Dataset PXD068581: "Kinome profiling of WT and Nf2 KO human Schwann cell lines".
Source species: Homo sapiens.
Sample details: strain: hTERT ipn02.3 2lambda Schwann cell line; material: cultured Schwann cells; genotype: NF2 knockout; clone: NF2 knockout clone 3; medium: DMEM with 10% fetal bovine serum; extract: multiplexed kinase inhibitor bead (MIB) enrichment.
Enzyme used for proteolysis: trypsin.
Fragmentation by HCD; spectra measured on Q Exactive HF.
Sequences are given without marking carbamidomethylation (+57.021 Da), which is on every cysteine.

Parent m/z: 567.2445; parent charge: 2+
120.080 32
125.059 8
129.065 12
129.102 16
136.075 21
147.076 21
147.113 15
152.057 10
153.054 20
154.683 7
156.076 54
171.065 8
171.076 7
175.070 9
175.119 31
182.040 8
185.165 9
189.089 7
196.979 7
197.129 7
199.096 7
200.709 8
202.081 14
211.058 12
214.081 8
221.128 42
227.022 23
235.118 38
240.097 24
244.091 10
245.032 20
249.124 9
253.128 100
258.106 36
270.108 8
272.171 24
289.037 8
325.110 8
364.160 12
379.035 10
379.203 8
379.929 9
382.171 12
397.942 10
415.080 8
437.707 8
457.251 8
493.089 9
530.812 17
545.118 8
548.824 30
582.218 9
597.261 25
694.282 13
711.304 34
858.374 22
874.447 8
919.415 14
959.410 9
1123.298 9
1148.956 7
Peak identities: y1 +H 156.076, y2 +P 253.128, y3 +E 382.171, y5 +SQ 597.261, y6 +N 711.304, y7 +F 858.374, y8 +T 959.410, b2 +SS 175.070, y2-H2O 235.118, y3-H2O 364.160, y6-NH3 694.282, b3-H2O 258.106, a2 147.076, Imm-F 120.080
Sequences that fit:
#1 SSTFNSQEPH - very strong
Elemental formula: C47H68N14O19; Precursor error: -3.6 ppm; Explained intensity: 41%; Cleavages seen: 7 of 9; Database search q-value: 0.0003; Protein: Conserved oligomeric Golgi complex subunit 1 (COG1, Q8WTW3); Taxon: Homo sapiens; Neutral mass: 1132.474 Da; Order not shown by the fragments: S6-Q7